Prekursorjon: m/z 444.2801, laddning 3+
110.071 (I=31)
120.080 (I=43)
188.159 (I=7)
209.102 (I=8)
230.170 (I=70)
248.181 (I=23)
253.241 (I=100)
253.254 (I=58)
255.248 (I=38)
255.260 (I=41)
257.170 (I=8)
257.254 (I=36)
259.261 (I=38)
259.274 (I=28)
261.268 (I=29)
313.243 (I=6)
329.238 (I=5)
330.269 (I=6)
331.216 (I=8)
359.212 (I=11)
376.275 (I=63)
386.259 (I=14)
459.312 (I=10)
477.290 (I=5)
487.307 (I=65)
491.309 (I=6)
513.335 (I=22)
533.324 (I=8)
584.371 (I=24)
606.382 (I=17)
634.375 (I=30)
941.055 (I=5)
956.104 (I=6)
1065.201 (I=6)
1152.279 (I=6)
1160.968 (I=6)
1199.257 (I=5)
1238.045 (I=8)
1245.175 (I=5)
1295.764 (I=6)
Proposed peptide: EK(+229.16)FIAHK(+229.16)
Chance of being right: 95%
Lower-ranked matches: none found
Modified residues: a TMT 6/10/11-plex tag on K2 and a TMT 6/10/11-plex tag on K7
Formula: C57[13C]8H105N13[15N]2O14
Calculated mass: 1329.8175 Da
Error: +0.8 ppm
Organism: Mytilus galloprovincialis
Peak annotations: 110.071 -> imm(H); 120.080 -> imm(F); 230.170 -> cleaved tag; 257.170 -> y2++; 376.275 -> y1; 459.312 -> a2; 487.307 -> b2; 513.335 -> y2; 584.371 -> y3; 606.382 -> a3; 634.375 -> b3

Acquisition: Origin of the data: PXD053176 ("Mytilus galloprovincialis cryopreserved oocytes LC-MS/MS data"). Taxonomy: Mytilus galloprovincialis. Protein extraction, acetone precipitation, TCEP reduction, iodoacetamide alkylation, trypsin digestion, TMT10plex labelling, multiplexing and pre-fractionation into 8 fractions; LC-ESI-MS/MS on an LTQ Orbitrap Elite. Conditions of this sample: material: oocytes; multiplexed conditions: seawater control, DMSO 1.5 M, ethylene glycol 1.5 M, each cryoprotectant with flash freezing or monitored slow freezing; fraction: 5. Cleavage enzyme: trypsin. Acquired on LTQ Orbitrap Elite.